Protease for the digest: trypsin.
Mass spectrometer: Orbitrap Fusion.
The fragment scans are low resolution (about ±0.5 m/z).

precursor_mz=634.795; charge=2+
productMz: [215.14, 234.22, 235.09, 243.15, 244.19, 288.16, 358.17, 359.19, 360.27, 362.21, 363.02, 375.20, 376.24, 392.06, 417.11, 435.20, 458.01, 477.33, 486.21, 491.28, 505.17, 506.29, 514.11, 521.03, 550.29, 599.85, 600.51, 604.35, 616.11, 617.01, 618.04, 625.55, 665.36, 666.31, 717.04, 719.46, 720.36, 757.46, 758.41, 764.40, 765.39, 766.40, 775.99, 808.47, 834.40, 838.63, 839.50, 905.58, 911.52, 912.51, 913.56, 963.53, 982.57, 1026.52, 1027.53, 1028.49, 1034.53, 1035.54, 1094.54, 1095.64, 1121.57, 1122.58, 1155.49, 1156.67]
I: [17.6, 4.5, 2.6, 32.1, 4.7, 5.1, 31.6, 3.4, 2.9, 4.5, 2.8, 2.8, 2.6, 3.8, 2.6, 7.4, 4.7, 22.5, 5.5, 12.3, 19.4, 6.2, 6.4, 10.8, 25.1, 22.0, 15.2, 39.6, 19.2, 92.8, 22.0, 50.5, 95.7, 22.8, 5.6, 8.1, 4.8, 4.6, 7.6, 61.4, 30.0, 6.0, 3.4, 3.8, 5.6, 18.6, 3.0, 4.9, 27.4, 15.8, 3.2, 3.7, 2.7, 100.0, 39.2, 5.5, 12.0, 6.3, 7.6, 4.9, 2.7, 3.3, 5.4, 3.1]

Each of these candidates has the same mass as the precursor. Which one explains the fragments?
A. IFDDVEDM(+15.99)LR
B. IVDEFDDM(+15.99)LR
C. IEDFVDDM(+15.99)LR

Select C (IEDFVDDM(+15.99)LR). b and y ions matched: 10 for A, 9 for B and 16 for C.

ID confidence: 99%
Labelled peaks:
215.14,a2
243.15,b2
288.16,y2
358.17,b3
359.19,b3 iso1
435.20,y3
477.33,a4
505.17,b4
506.29,b4 iso1
550.29,y4
604.35,b5
625.55,p-H2O(2+)
665.36,y5
666.31,y5 iso1
719.46,b6
720.36,b6 iso1
764.40,y6
765.39,y6 iso1
834.40,b7
911.52,y7
912.51,y7 iso1
963.53,b8-H2O
1026.52,y8
1027.53,y8 iso1
1094.54,b9
1095.64,b9 iso1
1155.49,y9
1156.67,y9 iso1